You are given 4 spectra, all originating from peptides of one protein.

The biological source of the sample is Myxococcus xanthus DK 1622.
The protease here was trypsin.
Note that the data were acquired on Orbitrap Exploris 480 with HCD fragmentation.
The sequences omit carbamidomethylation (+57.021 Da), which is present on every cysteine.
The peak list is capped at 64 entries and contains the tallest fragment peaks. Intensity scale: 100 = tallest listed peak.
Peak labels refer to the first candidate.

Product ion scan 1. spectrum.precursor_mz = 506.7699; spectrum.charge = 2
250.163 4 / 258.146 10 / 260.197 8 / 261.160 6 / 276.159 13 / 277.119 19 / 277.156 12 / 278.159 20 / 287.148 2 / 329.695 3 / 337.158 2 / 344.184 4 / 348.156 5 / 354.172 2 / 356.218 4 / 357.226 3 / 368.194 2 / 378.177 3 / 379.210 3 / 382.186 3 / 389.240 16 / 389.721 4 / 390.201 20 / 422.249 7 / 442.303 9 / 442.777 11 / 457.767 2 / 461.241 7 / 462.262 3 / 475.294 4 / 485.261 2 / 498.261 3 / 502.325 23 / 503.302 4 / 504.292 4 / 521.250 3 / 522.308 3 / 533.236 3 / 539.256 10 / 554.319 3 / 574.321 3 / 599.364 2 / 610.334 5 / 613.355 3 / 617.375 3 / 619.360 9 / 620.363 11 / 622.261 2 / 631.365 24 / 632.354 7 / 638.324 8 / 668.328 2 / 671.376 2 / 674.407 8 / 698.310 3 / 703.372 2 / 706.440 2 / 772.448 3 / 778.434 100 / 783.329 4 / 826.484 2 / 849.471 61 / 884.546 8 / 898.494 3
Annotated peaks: 389.24 y3, 502.33 y4, 631.37 y5, 778.43 y6, 389.72 y6++, 849.47 y7, 258.15 y2-H2O, 613.36 y5-H2O, 498.26 precursor-NH3++, 277.12 int FE, 348.16 int AFE, 356.22 int ELL, 390.20 int FEL, 461.24 int AFEL, 485.26 int ELLE
Peptide call: YAFELLEK (confidence 0.99)

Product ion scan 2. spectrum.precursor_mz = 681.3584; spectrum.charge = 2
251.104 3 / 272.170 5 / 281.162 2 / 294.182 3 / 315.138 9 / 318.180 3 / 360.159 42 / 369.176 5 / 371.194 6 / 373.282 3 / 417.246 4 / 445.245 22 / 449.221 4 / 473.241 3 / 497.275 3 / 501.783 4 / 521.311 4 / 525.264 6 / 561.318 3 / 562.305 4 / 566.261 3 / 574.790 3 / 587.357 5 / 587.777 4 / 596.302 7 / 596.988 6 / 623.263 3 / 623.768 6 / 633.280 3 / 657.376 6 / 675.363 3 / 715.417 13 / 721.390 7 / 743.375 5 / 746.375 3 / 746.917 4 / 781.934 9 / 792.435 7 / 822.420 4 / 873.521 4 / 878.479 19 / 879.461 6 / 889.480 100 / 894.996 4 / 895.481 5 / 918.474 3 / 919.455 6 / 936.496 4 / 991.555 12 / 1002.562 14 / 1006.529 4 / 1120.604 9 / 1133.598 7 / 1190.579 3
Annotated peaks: 294.18 y2, 521.31 y5, 721.39 y7, 792.44 y8, 889.48 y9, 445.25 y9++, 1002.56 y10, 501.78 y10++, 1133.60 y11, 360.16 b3, 473.24 b4, 318.18 int VAF, 369.18 int PAAE, 525.26 int PAAEGV
Peptide call: DLMLPAAEGVAFK (confidence 0.99)

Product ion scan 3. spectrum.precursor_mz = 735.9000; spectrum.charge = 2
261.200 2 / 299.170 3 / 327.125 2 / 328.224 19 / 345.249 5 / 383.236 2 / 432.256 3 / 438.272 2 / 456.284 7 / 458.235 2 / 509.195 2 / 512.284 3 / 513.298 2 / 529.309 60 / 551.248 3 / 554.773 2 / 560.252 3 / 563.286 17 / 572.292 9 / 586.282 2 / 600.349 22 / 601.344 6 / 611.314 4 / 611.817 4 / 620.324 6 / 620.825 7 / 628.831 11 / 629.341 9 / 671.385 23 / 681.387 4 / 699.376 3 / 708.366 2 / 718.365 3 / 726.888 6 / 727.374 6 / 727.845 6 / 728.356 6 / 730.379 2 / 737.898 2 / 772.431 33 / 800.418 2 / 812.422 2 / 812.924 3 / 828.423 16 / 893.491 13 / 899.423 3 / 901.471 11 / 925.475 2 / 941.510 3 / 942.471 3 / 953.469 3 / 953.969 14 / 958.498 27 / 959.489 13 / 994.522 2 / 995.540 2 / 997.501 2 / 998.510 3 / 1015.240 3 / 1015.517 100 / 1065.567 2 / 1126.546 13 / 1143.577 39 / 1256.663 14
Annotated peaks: 432.26 y4, 529.31 y5, 600.35 y6, 671.39 y7, 772.43 y8, 901.47 y9, 958.50 y10, 1015.52 y11, 1143.58 y12, 572.29 y12++, 1256.66 y13, 628.83 y13++, 328.22 b3, 456.28 b4, 513.30 b5, 699.38 b7, 800.42 b8, 512.28 y5-NH3, 997.50 y11-H2O, 1126.55 y12-NH3, 563.29 y12-H2O++, 620.32 y13-NH3++, 438.27 b4-H2O, 925.48 b10-NH3, 726.89 precursor-H2O++, 299.17 int LQG, 620.83 y13-NH3++ iso1, 998.51 y11-H2O iso1
Peptide call: TLLQGGETAAPGTVR (confidence 0.99)

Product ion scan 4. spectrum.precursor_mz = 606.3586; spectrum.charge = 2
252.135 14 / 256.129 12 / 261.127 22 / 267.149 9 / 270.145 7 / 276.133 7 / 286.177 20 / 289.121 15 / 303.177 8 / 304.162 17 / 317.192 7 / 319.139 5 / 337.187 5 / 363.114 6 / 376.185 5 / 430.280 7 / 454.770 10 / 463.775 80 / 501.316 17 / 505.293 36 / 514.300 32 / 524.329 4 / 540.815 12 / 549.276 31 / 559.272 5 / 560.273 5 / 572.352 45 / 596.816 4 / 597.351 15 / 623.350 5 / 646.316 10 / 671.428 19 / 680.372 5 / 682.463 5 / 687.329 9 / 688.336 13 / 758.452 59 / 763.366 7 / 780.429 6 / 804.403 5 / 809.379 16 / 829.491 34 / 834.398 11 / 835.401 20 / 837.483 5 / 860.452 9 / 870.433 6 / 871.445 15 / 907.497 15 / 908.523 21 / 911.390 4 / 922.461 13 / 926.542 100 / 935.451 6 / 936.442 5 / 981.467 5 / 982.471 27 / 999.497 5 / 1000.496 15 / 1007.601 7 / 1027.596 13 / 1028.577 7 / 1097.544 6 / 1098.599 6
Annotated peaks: 317.19 y3, 430.28 y4, 501.32 y5, 572.35 y6, 671.43 y7, 758.45 y8, 829.49 y9, 926.54 y10, 463.78 y10++, 1027.60 y11, 514.30 y11++, 286.18 b3, 908.52 y10-H2O, 454.77 y10-H2O++, 505.29 y11-H2O++, 540.82 y12-H2O++, 597.35 precursor-H2O++, 252.14 int ATP-H2O, 256.13 int PAS, 270.15 int ATP
Peptide call: LATPASVAALAAR (confidence 0.99)
Probable co-eluting peptide: DIFFQDEAPK, charge 2, m/z 605.29; its peaks: 376.19 b3, 559.27 y5, 687.33 y6, 834.40 y7, 981.47 y8

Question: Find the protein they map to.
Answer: WD domain G-beta repeat/PBS lyase HEAT-like repeat protein (MXAN_0142, Q1DFZ8).